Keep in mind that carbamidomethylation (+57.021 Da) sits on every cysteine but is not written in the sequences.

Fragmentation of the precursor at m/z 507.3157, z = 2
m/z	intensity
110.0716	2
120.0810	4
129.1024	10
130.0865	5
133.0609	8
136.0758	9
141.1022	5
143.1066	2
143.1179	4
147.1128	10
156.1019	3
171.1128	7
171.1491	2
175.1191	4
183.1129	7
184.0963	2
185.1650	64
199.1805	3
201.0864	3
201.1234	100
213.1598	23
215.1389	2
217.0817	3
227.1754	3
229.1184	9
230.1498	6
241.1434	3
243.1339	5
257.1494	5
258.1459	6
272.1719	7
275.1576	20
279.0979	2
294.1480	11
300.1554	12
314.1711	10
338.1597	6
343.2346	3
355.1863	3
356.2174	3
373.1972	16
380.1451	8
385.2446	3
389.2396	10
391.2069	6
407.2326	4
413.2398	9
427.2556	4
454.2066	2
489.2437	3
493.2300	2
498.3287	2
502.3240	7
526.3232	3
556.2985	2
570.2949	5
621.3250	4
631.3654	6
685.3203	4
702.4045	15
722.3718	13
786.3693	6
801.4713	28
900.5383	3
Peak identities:
147.1128 → y1+
389.2396 → y3+
502.3240 → y4+
631.3654 → y5+
702.4045 → y6+
801.4713 → y7+
900.5383 → y8+
213.1598 → b2+
129.1024 → y1-H2O+
130.0865 → y1-NH3+
258.1459 → y2-H2O+
185.1650 → a2+
300.1554 → internal VAE
314.1711 → internal AEL
356.2174 → internal ELL
413.2398 → internal VAEL
427.2556 → internal AELL
Putative IDs:
* LVVAELLEK: 99%
Theoretical neutral mass: 1012.6168 Da | Precursor error: -0.0 ppm | Cleavages seen: 7 of 8 | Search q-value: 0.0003 | From protein: Uncharacterized protein LOC118278541 (LOC118278541, A0A9R0F1N6) | Species: Spodoptera frugiperda | Residues whose order the peaks leave open: L7-E8

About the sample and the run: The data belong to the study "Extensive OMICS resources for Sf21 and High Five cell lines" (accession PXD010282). Organisms in this study: Spodoptera frugiperda and Trichoplusia ni. Sample details: strain: Sf21; material: cells; extract: tryptic peptides, high pH reversed-phase prefractionated; method: MaxQuant Andromeda peak list, HCD FTMS. The digesting enzyme was trypsin. Fragment m/z values are singly charged equivalents where a charge could be assigned, and as recorded otherwise.